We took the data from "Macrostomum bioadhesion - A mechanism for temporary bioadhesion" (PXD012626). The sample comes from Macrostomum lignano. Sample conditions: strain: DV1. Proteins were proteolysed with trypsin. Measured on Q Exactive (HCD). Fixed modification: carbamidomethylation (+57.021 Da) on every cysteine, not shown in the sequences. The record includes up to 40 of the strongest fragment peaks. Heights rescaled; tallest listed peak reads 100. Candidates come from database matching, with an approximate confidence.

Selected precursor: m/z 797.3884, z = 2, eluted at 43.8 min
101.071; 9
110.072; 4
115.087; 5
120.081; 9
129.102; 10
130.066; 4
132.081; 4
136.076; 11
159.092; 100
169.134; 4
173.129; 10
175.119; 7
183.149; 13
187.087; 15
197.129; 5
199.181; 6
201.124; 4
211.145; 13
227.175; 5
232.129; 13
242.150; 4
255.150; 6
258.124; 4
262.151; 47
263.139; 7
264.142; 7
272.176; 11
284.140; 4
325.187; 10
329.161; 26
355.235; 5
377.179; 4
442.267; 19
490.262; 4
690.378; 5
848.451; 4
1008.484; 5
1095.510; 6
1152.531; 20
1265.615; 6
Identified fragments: 159.092: Imm-W; 262.151: y2; 329.161: b3; 1152.531: y11; 173.129: SI-CO internal; 175.119: y1; 199.181: IL-CO internal; 1265.615: y12; 1095.510: y10; 690.378: y6; 1008.484: y9; 227.175: IL internal; 115.087: a2; 201.124: SI internal; 258.124: AW internal; 848.451: y8; 490.262: y4; 377.179: y3
Sequence: AAWLGSCSASILDSR, 0.99
Theoretical neutral mass: 1592.7617 Da | Mass error: +0.3 ppm | Intensity explained: 59% | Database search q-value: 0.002 | Cleavage: one end was not made by the enzyme | Order taken from the database: A1-W3, S8-A9, S10-I11